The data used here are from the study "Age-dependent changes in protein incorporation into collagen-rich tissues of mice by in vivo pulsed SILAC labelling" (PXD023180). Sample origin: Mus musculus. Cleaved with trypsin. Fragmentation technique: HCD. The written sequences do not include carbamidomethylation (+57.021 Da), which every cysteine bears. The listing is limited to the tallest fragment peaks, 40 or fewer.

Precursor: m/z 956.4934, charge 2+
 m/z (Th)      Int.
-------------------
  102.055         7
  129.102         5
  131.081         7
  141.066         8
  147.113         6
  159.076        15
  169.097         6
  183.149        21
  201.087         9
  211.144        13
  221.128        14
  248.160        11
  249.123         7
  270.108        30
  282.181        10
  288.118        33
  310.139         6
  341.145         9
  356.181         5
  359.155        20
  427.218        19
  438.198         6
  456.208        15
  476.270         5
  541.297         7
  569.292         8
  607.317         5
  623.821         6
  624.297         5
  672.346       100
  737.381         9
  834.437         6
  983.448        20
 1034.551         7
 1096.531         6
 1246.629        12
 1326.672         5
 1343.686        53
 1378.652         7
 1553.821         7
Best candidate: ASEAPLPPDSLNIMDITK - 0.99
Monoisotopic mass: 1910.9659 Da; Bonds covered: 11 of 17; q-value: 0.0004; Source protein: Titin (Ttn, A2ASS6); Organism: Mus musculus; Order not shown by the fragments: A1-S2, P8-D9, S10-L11, N12-M14, D15-I16
Peak assignments: E immonium = 102.055, y1-H2O = 129.102, a2 = 131.081, b2-H2O = 141.066, y1 = 147.113, b2 = 159.076, internal-AP = 169.097, internal-PL-CO = 183.149, internal-EA = 201.087, internal-PL = 211.144, y2 = 248.160, b3-H2O = 270.108, internal-APL = 282.181, b3 = 288.118, internal-PPD = 310.139, b4-H2O = 341.145, b4 = 359.155, b5-H2O = 438.198, b5 = 456.208, y4 = 476.270, a6 = 541.297, b6 = 569.292, y11++ = 623.821, internal-PPDSLN = 624.297, y12++ = 672.346, y7 = 834.437, y9 = 1034.551, y11 = 1246.629, y12 = 1343.686, y14 = 1553.821